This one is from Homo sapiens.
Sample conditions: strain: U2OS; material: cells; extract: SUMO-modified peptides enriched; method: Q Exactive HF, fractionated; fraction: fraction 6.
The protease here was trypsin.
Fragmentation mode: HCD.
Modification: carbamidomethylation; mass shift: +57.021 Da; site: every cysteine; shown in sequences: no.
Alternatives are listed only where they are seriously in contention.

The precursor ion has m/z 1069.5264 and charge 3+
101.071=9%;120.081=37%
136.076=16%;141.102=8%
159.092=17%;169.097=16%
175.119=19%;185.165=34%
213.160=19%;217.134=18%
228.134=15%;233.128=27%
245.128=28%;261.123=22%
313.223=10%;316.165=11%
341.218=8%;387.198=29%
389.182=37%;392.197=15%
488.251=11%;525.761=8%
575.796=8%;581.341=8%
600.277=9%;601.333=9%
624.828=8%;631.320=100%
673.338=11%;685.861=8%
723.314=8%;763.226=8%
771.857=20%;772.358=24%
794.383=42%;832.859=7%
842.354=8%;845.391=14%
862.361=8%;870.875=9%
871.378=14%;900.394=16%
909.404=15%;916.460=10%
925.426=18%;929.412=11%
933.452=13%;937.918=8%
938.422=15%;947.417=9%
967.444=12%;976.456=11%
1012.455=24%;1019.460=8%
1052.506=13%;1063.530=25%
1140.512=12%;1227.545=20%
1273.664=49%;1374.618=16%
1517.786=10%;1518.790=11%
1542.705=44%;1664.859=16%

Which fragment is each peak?
175.119 -> y1 +R, 387.198 -> y3 +PD, 631.320 -> y5 +PF, 316.165 -> y5++, 794.383 -> y6 +Y, 925.426 -> y7 +M, 1012.455 -> y8 +S, 1140.512 -> y9 +Q, 1227.545 -> y10 +S, 1374.618 -> y11 +F, 1542.705 -> y13 +PA, 771.857 -> y13++, 845.391 -> y14++ +F, 967.444 -> y16++ +PF, 228.134 -> b3 +VGA, 341.218 -> b4 +L, 601.333 -> b6 +PY, 916.460 -> b9 +PSM, 1063.530 -> b10 +F, 1273.664 -> b12 +PL, 1517.786 -> b14 +PF, 1664.859 -> b15 +F, 389.182 -> y6-NH3++, 313.223 -> a4, 141.102 -> PA-CO internal, 169.097 -> PA internal, 217.134 -> FP-CO internal, 233.128 -> PY-CO internal, 245.128 -> FP internal, 261.123 -> PY internal, 392.197 -> PFF internal, 673.338 -> PSMFPL internal, 723.314 -> PYPSMF internal, 101.071 -> Q immonium, 120.081 -> F immonium, 136.076 -> Y immonium, 772.358 -> y13++ isotope, 1518.790 -> b14 isotope

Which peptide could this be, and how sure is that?
VGALPYPSMFPLPFFPAFSQSMYPFPDR - 99%

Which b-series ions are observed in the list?
b3, b4, b6, b9, b10, b12, b14 and b15.